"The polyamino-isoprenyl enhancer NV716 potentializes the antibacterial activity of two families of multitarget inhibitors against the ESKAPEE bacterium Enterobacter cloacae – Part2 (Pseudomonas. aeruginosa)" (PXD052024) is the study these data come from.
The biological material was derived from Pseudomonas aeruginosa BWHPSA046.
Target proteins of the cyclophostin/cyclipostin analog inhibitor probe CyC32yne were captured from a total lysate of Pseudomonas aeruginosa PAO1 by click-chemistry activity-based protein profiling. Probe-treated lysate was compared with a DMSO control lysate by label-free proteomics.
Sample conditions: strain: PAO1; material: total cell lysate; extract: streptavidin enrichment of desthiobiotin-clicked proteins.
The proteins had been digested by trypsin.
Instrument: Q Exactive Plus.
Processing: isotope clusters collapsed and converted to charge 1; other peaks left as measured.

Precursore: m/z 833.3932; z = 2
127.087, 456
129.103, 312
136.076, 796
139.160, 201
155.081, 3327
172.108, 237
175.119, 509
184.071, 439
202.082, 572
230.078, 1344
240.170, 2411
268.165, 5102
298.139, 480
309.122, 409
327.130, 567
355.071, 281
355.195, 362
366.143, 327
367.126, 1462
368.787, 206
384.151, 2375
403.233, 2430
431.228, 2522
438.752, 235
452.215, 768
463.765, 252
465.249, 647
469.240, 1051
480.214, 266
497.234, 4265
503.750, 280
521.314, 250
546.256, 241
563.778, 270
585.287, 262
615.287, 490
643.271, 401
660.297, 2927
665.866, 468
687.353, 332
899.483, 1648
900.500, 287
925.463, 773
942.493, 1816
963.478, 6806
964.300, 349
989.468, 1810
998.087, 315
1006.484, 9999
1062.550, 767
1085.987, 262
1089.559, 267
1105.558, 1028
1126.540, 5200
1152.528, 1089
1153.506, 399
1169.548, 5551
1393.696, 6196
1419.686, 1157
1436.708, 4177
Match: NDPGIYPSEEVM[Oxidation]K[Carbamyl]K (weak)
Interpreted peaks:
127.087, 456 <PG-CO internal>
129.103, 312 <y1-H2O>
136.076, 796 <imm(Y)>
139.160, 201 <unknown>
155.081, 3327 <PG internal>
172.108, 237 <unknown>
175.119, 509 <unknown>
184.071, 439 <unknown>
202.082, 572 <a2>
230.078, 1344 <b2>
240.170, 2411 <unknown>
268.165, 5102 <PGI internal>
298.139, 480 <unknown>
309.122, 409 <b3-H2O>
327.130, 567 <b3>
355.071, 281 <unknown>
355.195, 362 <unknown>
366.143, 327 <b4-H2O>
367.126, 1462 <b4-NH3>
368.787, 206 <unknown>
384.151, 2375 <b4>
403.233, 2430 <unknown>
431.228, 2522 <PGIY internal>
438.752, 235 <unknown>
452.215, 768 <unknown>
463.765, 252 <unknown>
465.249, 647 <y3>
469.240, 1051 <a5>
480.214, 266 <b5-NH3>
497.234, 4265 <b5>
503.750, 280 <y8²⁺>
521.314, 250 <unknown>
546.256, 241 <unknown>
563.778, 270 <unknown>
585.287, 262 <y9²⁺>
615.287, 490 <unknown>
643.271, 401 <b6-NH3>
660.297, 2927 <b6>
665.866, 468 <unknown>
687.353, 332 <unknown>
899.483, 1648 <unknown>
900.500, 287 <unknown>
925.463, 773 <unknown>
942.493, 1816 <y8-CH4SO>
963.478, 6806 <unknown>
964.300, 349 <unknown>
989.468, 1810 <y8-NH3>
998.087, 315 <unknown>
1006.484, 9999 <y8>
1062.550, 767 <unknown>
1085.987, 262 <unknown>
1089.559, 267 <unknown>
1105.558, 1028 <y9-CH4SO>
1126.540, 5200 <unknown>
1152.528, 1089 <y9-NH3>
1153.506, 399 <unknown>
1169.548, 5551 <y9>
1393.696, 6196 <unknown>
1419.686, 1157 <y12-NH3>
1436.708, 4177 <y12>